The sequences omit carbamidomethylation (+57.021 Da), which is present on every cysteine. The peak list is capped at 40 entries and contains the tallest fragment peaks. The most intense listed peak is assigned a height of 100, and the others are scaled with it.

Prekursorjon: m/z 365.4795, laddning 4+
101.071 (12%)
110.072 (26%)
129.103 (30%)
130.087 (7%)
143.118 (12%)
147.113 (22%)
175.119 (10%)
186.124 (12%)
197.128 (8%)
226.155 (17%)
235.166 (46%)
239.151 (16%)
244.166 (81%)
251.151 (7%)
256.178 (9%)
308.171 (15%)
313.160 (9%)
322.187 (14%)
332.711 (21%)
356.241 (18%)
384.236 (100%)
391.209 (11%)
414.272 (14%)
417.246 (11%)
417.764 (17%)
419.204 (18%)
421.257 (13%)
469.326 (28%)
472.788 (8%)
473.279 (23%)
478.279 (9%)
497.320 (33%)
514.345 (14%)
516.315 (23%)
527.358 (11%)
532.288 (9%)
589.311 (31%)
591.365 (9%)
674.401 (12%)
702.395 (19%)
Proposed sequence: VRAGLQGLHIGIPK
Confidence in the match: 0.99
Alternative assignments: none found
PTMs: none
Elemental formula: C66H115N21O16
Precursor error: +4.0 ppm
Matched intensity: 65%
Cleavages seen: 9 of 13
Precursor neutral mass: 1457.889 Da
Residues the ladder does not order: V1-R2, A3-G4, G7-L8, G11-I12
Annotation:
101.071 (12%) immonium Q
110.072 (26%) immonium H
129.103 (30%) y1-H2O
130.087 (7%) y1-NH3
143.118 (12%) ?
147.113 (22%) y1
175.119 (10%) ?
186.124 (12%) ?
197.128 (8%) ?
226.155 (17%) y2-H2O
235.166 (46%) ?
239.151 (16%) b2-NH3
244.166 (81%) y2
251.151 (7%) LH internal
256.178 (9%) b2
308.171 (15%) GLH internal
313.160 (9%) ?
322.187 (14%) ?
332.711 (21%) y6 2+
356.241 (18%) a4
384.236 (100%) b4
391.209 (11%) ?
414.272 (14%) y4
417.246 (11%) ?
417.764 (17%) y8 2+
419.204 (18%) ?
421.257 (13%) GLHI internal
469.326 (28%) a5
472.788 (8%) ?
473.279 (23%) y9-NH3 2+
478.279 (9%) ?
497.320 (33%) b5
514.345 (14%) ?
516.315 (23%) ?
527.358 (11%) y5
532.288 (9%) ?
589.311 (31%) ?
591.365 (9%) ?
674.401 (12%) ?
702.395 (19%) ?

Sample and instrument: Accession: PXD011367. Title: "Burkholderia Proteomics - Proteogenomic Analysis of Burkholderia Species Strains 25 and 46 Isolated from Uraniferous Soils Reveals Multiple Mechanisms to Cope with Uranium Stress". Species of origin: Burkholderia sp. H5.7(2011). Sample details: strain: SRS-46; genome: SAMN08567954; material: cells; treatment: untreated (no uranium); dose: 0 µM uranium; time: 1 day; medium: 4 M medium with 0.04% yeast extract. Digestion enzyme: trypsin. The measurements were made on Q Exactive.